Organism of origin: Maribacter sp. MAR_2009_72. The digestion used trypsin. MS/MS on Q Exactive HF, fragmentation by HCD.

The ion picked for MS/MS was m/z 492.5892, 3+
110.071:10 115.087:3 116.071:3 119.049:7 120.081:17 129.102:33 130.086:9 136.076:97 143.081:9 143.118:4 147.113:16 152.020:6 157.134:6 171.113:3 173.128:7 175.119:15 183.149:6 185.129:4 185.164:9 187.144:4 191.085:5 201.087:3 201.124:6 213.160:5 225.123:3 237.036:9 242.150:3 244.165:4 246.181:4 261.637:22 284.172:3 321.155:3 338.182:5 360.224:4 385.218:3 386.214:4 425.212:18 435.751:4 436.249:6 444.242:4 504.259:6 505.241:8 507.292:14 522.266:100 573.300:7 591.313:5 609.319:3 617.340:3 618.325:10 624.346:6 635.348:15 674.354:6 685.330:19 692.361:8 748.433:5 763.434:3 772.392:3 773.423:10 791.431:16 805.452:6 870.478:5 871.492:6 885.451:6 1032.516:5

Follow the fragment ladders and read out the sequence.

A precursor at m/z 492.5892 with charge 3+ means a neutral mass of 1474.746 Da.

Starting from water plus a proton (19.018), the y series reads from the C-terminus:
y1 175.119: +156.101 = R
y2 338.182: +163.063 = Y
y3 425.212: +87.030 = S
y4 522.266: +97.054 = P
y5 685.330: +163.064 = Y
y7 885.451: +200.121 = possibly L/I + S, or T + V
y8 1032.516: +147.065 = F
Beyond the last y ion, up to the whole peptide (MH+): 443.24 = a gap, left open

Here is the b series, read from the N-terminus and starting from a proton (1.007):
b2 201.124: +200.117 = possibly L/I + S, or T + V
b4 444.242: +243.118 = possibly D + K, or G + W, or R + S
b5 591.313: +147.071 = F
b6 692.361: +101.048 = T
b7 791.431: +99.070 = V

Reading, N- to C-terminus: {200.117}{243.118}FTVYPSYR (unresolved stretches are given as masses).

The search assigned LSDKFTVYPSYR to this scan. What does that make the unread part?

200.117 Da is LS, whose residues add up to 200.116.
243.118 Da is DK, whose residues add up to 243.122.
Total: 1474.746 Da calculated, 1474.746 Da from the precursor.

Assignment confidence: firm
Interpreted peaks: imm(F) (120.081), imm(Y) (136.076), a2 (173.128), y1 (175.119), b2 (201.124), y4^2+ (261.637), y2-17 (321.155), y2 (338.182), y3 (425.212), b4 (444.242), y4-18 (504.259), y4-17 (505.241), y4 (522.266), b5-18 (573.300), b5 (591.313), b6-18 (674.354), y5 (685.330), b6 (692.361), a7 (763.434), b7-18 (773.423), b7 (791.431), y7 (885.451), y8 (1032.516)